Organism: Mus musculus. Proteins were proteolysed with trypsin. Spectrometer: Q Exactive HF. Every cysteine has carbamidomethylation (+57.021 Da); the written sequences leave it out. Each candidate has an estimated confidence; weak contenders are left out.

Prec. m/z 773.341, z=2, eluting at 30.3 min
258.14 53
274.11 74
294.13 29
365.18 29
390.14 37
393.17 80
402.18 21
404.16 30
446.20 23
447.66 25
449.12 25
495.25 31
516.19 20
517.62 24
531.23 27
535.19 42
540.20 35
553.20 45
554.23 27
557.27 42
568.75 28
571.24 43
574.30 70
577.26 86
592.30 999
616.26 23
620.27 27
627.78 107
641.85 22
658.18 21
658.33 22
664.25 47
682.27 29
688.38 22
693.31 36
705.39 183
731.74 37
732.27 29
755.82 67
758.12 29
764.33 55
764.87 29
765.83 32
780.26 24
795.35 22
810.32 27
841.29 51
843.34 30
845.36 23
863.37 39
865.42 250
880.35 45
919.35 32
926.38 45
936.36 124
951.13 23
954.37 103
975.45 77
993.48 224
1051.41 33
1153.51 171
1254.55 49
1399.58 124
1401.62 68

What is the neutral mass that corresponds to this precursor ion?
1544.667 Da [(m/z − 1.00728) × 2].

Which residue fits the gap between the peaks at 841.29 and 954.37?
Gap: 113.08 | Match: leucine or isoleucine (L/I) | Residue mass: 113.08

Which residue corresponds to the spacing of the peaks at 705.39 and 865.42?
Observed difference: 160.03. Matching residue: cysteine (C) with carbamidomethylation. Residue mass: 160.03.

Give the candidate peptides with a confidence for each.
GSFTCQCLPGYQK, 0.99

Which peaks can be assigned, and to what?
y5	592.30
y7	865.42
y8	993.48
y6	705.39
y9	1153.51
b8-H2O	936.36
y10(2+)	627.78
b8	954.37
y9(2+)	577.26
b4	393.17
b3-H2O	274.11
y11	1401.62
parent-H2O(2+)	764.33
y2-NH3	258.14
b7	841.29
y10	1254.55
b5	553.20
a8	926.38
b5-H2O	535.19
int. TCQ	390.14
y4	495.25
int. CQC	449.12
int. PGYQ	446.20
int. QCL	402.18